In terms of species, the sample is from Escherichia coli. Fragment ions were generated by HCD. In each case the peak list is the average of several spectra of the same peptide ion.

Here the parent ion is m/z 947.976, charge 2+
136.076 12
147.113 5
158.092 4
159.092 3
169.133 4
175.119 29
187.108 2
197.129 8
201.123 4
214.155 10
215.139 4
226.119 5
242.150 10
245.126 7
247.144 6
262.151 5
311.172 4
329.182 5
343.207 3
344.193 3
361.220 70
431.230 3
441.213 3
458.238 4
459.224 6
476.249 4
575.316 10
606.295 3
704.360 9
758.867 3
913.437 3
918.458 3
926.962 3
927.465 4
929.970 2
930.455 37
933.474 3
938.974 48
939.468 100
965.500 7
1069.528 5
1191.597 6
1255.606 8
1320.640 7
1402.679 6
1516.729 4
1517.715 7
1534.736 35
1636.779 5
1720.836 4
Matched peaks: y1 = 175.119; y2 = 262.151; y3 = 361.220; y5 = 575.316; y6 = 704.360; y8 = 930.455; b2 = 242.150; b3 = 329.182; b4 = 476.249; b7 = 965.500; b9 = 1191.597; b10 = 1320.640; b12 = 1534.736; b14 = 1720.836; y1-NH3 = 158.092; y2-NH3 = 245.126; y3-H2O = 343.207; y3-NH3 = 344.193; y9-NH3 = 1069.528; y10-NH3 = 1255.606; y13-NH3 = 1636.779; b3-H2O = 311.172; b4-H2O = 458.238; b4-NH3 = 459.224; b5-NH3 = 606.295; b11-NH3 = 1402.679; b12-H2O = 1516.729; b12-NH3 = 1517.715; b12-H2O++ = 758.867; a2 = 214.155; prec-H2O++ = 938.974; prec-NH3++ = 939.468; int VS = 187.108; int LS = 201.123; immonium W = 159.092
Best hit: QLSFFWRPEEVDVSR - 99%
Modifications: none
Formula: C87H127N23O25
Explained intensity: 88%